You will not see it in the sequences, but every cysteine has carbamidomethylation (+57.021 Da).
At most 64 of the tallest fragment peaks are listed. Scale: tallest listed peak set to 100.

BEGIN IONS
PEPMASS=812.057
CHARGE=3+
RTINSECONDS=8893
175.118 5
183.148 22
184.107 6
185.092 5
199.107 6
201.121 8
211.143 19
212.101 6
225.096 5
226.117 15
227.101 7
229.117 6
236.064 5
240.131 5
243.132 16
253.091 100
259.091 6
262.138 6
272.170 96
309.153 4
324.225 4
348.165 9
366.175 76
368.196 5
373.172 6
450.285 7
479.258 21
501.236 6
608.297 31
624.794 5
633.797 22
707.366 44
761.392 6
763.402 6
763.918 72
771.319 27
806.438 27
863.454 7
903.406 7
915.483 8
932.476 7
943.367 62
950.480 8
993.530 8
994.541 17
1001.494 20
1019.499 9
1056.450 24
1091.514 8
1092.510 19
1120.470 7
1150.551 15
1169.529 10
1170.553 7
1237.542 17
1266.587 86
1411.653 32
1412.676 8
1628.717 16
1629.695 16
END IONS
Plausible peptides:
- DHIIEVVGSSMPLIGDHQDEDK (prob. 99%)
PTMs: none; Molecular formula: C103H164N28O38S; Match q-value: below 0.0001; Order not shown by the fragments: D1-H2, S10-M11, G15-D16, H17-E20, D21-K22
Annotation:
m/z 253.091: b2
m/z 1266.587: y11
m/z 366.175: b3
m/z 943.367: y8
m/z 707.366: b6
m/z 608.297: b5
m/z 806.438: b7
m/z 771.319: y6
m/z 1056.450: y9
m/z 633.797: y11^2
m/z 183.148: internal-PL-28
m/z 479.258: b4
m/z 211.143: internal-PL
m/z 1628.717: y15
m/z 243.132: internal-IE
m/z 1150.551: b11-18
m/z 1169.529: y10
m/z 1019.499: b10-18
m/z 348.165: b3-18
m/z 950.480: b9
m/z 201.121: internal-EV-28
m/z 863.454: b8
m/z 932.476: b9-18
m/z 373.172: y3-18
m/z 229.117: internal-EV
m/z 262.138: y2
m/z 240.131: b4^2
m/z 624.794: y11-18^2
m/z 225.096: a2
m/z 324.225: internal-PLI

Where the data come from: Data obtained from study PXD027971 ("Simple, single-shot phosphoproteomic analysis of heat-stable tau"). Species listed for the study: Macaca mulatta and Rattus norvegicus. The sample: material: dorsolateral prefrontal cortex; time: 19.5 years of age; age group: aged, low tau phosphorylation; extract: heat-stable fraction, TiO2 phosphopeptide enrichment. Proteins were subjected to digestion with trypsin. Run on Q Exactive.